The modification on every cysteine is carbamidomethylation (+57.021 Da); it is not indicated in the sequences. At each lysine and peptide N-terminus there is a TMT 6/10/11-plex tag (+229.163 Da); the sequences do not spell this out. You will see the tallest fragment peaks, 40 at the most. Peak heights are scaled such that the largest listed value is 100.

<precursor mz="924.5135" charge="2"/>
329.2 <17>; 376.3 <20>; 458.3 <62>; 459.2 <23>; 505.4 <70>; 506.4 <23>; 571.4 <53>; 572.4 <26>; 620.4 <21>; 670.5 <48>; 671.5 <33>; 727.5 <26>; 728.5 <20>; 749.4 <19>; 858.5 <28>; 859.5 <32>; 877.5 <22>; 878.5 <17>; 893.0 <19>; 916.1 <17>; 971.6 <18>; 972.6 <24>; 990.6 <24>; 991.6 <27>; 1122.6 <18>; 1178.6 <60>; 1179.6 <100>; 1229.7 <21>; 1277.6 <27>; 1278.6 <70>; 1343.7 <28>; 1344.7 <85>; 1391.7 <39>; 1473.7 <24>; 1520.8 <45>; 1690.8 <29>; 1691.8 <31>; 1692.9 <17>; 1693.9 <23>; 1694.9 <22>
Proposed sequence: VEIVGMLQEDEK
Estimated probability: 99%
PTMs: only the fixed ones; Theoretical neutral mass: 1847.0116 Da; Precursor mass error: +0.5 ppm; Share of listed intensity explained: 51%; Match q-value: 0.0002; Protein match: Serine/threonine-protein phosphatase 4 regulatory subunit 3A (PPP4R3A, Q6IN85); Location: 298-309; Measured neutral mass: 1847.012 Da; Residues the ladder does not order: none
Fragment matches:
505.4  y2
458.3  b2
1178.6  y8
571.4  b3
670.5  b4
859.5  y5-H2O
1343.7  b10
858.5  b6
1277.6  y9
727.5  b5
572.4  b3 isotope
990.6  y6
972.6  y6-H2O
459.2  b2 isotope
506.4  y2 isotope
877.5  y5
620.4  y3
376.3  y1
749.4  y4
971.6  b7
329.2  b1

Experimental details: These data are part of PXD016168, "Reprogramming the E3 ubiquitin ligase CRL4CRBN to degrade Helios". Taxonomy: Homo sapiens. Recorded for this sample: run type: fraction series; strain: Jurkat; material: cells; health: T-cell acute lymphoblastic leukemia cell line; time: 4 hours; tmt channels: vehicle (DMSO) x3, ALV1 1 µM, ALV2 1 µM; fraction: 4. Proteins were subjected to digestion with trypsin. Acquisition: CID on Orbitrap Fusion Lumos. Fragment masses are of low resolution, good to about 0.5 m/z.